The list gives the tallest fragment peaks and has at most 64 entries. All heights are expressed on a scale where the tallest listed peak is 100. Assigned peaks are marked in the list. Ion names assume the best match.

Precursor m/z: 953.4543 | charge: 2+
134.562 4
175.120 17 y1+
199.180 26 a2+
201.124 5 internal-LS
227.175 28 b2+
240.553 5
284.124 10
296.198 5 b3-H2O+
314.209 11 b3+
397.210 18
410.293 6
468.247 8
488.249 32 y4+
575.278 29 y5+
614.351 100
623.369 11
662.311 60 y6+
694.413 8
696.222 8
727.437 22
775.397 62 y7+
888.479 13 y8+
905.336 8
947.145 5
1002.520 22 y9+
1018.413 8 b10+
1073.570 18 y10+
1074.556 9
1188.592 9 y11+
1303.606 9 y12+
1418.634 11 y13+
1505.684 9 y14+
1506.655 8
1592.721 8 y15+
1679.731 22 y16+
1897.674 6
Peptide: LLSSSDDDANILSSPTDR
Confidence: very strong
Other contenders: none close
PTMs: none
Formula: C77H128N22O34
Calculated mass: 1904.8963 Da
Mass error: -1.2 ppm
Share of listed intensity explained: 63%
Backbone bonds with an ion: 14 of 17
Organism: Mus musculus
Neutral mass: 1904.894 Da
Residues whose order the peaks leave open: P15-D17

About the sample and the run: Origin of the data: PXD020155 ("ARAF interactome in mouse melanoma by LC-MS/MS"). Organism of origin: Mus musculus. Recorded for this sample: strain: NRAS-mutated mouse melanoma cells; material: cultured melanoma cells; medium: HAM F-12 with 10% fetal bovine serum; extract: anti-ARAF immunoprecipitation, on-bead tryptic digest. The protease used was trypsin. Instrument: Q Exactive HF-X (fragmentation by HCD).